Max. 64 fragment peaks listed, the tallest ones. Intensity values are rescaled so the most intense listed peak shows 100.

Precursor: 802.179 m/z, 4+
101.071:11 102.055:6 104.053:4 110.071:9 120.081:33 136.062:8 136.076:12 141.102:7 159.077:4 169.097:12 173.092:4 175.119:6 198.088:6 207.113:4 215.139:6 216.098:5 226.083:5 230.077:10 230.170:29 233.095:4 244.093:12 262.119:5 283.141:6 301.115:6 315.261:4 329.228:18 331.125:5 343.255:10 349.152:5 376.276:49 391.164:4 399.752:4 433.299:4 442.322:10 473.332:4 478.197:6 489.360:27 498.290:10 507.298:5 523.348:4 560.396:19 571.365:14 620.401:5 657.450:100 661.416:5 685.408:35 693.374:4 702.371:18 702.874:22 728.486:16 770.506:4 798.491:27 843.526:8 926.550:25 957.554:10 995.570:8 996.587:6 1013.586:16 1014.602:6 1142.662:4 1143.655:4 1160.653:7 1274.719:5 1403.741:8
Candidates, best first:
#1 [TMT6plex]-IVENLQSFNEITAMTGDGVNDAPALK[TMT6plex] (confidence 99%)
Modified residues: a TMT 6/10/11-plex tag on the N-terminus and a TMT 6/10/11-plex tag on K26
Molecular formula: C134[13C]8H231N33[15N]2O46S
Calculated monoisotopic mass: 3204.6742 Da
Backbone bonds with an ion: 15 of 25
Protein match: Sarcoplasmic/endoplasmic reticulum calcium ATPase 3 (Atp2a3, P18596)
Position in protein: 687-712
Order not fixed by the main ion series: N9-E10, I11-V19, N20-D21
Identified fragments:
101.071	imm(Q)
102.055	imm(E)
104.053	imm(M)
120.081	imm(F)
141.102	AP-CO internal
159.077	TG internal
169.097	AP internal
173.092	TA internal
198.088	QS-H2O internal
215.139	IT internal
216.098	QS internal
226.083	EN-H2O internal
230.077	ND internal
230.170	intact tag
233.095	MT internal
244.093	EN internal
262.119	FN internal
301.115	NDA internal
315.261	a1
329.228	y4^2
331.125	TGDG internal
343.255	b1
349.152	SFN internal
376.276	y1
391.164	FNE internal
442.322	b2
478.197	SFNE internal
489.360	y2
560.396	y3
571.365	b3
657.450	y4
685.408	b4
728.486	y5
798.491	b5
926.550	b6
957.554	y7
995.570	b7-H2O
1013.586	b7
1160.653	b8
1403.741	b10

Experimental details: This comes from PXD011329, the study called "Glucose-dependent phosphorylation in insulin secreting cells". Origin (species): Rattus norvegicus. Conditions of this sample: strain: INS-1E; material: cell lysate; medium: Krebs-Ringer bicarbonate HEPES buffer; extract: TiO2 phosphopeptide-enriched; multiplexed conditions: high glucose 16.7 mM and low glucose 2.5 mM at 5, 30 and 60 min. Cleaved with trypsin. The measurements were made on LTQ Orbitrap Elite.